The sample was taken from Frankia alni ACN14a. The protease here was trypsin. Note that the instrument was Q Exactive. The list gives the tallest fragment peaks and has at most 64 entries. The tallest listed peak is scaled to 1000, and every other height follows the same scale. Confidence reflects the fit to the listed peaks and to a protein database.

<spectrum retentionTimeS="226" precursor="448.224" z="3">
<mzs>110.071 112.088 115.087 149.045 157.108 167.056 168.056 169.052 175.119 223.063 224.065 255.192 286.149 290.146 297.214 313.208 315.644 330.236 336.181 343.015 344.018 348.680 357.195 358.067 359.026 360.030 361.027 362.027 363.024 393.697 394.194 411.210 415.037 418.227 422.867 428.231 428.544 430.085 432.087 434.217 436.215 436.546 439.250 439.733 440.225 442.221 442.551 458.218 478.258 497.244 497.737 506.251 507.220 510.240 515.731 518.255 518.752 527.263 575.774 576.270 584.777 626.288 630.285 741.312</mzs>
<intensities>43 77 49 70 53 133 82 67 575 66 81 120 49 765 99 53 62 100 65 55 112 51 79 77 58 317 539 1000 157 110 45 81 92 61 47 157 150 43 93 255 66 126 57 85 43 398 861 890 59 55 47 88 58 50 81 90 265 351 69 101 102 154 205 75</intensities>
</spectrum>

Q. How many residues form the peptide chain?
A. The peptide is 11 residues long.

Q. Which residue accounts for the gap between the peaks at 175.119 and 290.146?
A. The observed gap, 115.027, agrees with the residue mass of aspartate (D), 115.027.

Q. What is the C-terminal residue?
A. Arginine (R)

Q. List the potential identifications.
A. {"RRDERPGADDR": "99%"}

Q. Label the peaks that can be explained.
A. {"y1": 175.12, "y2": 290.15, "y6": 630.29, "y6++": 315.64, "y7++": 393.70, "y8++": 458.22, "y9++": 515.73, "b2": 313.21, "b2++": 157.11, "b5++": 357.20, "b9++": 527.26, "b10++": 584.78, "y9-NH3++": 507.22, "b3-NH3": 411.21, "b5-NH3++": 348.68, "b9-H2O++": 518.26, "b9-NH3++": 518.75, "b10-H2O++": 575.77, "b10-NH3++": 576.27, "prec-H2O+++": 442.22, "prec-NH3+++": 442.55, "int. ER": 286.15, "int. ERPG": 440.23, "immonium R-NH3": 112.09}

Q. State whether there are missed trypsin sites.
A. Yes: after R1 and R2 (2 in all).

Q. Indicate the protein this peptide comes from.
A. FHA domain-containing protein (FRAAL6520, Q0RBP1), residues 126 to 136.